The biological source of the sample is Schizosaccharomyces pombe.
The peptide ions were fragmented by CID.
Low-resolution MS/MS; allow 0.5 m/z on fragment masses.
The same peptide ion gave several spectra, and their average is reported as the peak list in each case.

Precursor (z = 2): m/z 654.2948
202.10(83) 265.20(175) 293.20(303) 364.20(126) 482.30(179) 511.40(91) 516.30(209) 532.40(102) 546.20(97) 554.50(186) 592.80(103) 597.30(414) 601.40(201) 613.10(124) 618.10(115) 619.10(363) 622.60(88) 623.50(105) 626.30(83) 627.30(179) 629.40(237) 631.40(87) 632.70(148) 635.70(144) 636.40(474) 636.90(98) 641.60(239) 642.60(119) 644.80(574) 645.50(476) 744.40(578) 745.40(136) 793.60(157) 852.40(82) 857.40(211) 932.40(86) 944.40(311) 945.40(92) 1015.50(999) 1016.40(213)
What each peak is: 482.30: y4; 629.40: y5; 744.40: y6; 857.40: y7; 944.40: y8; 1015.50: y9; 293.20: b2; 364.20: b3; 265.20: a2; 644.80: p-H2O^2; 745.40: y6 13C; 945.40: y8 13C; 1016.40: y9 13C
Possible sequences:
  YEASIDFSTM[+15.9949]K (confidence 0.99)
Mods: oxidation on M10; Formula: C57H86N12O21S; Monoisotopic mass: 1306.5751 Da; Protein match: Endoribonuclease ysh1 (ysh1, O13794); Organism: Schizosaccharomyces pombe; Stretches of unproven order: Y1-E2, S8-K11